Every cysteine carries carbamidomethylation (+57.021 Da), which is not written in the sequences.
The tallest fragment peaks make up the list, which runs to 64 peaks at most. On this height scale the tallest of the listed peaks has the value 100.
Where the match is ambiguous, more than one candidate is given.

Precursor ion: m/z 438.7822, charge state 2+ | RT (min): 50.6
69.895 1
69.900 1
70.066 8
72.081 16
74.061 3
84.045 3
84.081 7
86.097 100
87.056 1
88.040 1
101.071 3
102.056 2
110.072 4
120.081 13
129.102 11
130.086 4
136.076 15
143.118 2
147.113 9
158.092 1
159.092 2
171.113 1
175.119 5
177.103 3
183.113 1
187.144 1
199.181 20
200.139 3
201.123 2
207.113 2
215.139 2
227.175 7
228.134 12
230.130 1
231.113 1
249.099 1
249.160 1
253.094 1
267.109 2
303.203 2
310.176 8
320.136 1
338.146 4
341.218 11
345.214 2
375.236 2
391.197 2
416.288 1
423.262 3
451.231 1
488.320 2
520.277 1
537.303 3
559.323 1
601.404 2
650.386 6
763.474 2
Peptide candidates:
  LLINLYK - 0.99
Modifications: none
Chemical formula: C43H73N9O10
Calculated mass: 875.5480 Da
Precursor mass error: +2.1 ppm
Intensity explained: 68%
From protein: Nucleolar protein 11 (NOL11, Q9H8H0)
Residues: 670-676
Observed mass: 875.550 Da
Order not shown by the fragments: none
Ions assigned:
| m/z | ion |
|---|---|
| 84.08 | imm K-NH3 |
| 86.10 | imm L/I |
| 87.06 | imm N |
| 129.10 | y1-H2O |
| 130.09 | y1-NH3 |
| 136.08 | imm Y |
| 147.11 | y1 |
| 199.18 | a2 |
| 200.14 | internal IN-CO |
| 227.18 | b2 |
| 228.13 | internal IN |
| 310.18 | y2 |
| 341.22 | internal LIN |
| 391.20 | internal NLY |
| 423.26 | y3 |
| 520.28 | y4-NH3 |
| 537.30 | y4 |
| 650.39 | y5 |
| 763.47 | y6 |
Further peaks fit a co-eluting peptide: EHALLAYTLGVK (3+, m/z 438.92): b2 267.11, y3 303.20, b3 338.15, y4 416.29, b4 451.23

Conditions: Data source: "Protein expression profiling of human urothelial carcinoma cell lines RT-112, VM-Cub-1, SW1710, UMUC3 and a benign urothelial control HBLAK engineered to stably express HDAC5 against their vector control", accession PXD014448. The sample originates from Homo sapiens. The sample: strain: UM-UC-3; material: cultured cells; genotype: HDAC5 overexpression (lentiviral); health: urothelial carcinoma; medium: DMEM GlutaMAX with 10% fetal calf serum. Digestion protease: trypsin. Peptides were fragmented with HCD and the spectra were recorded on Q Exactive.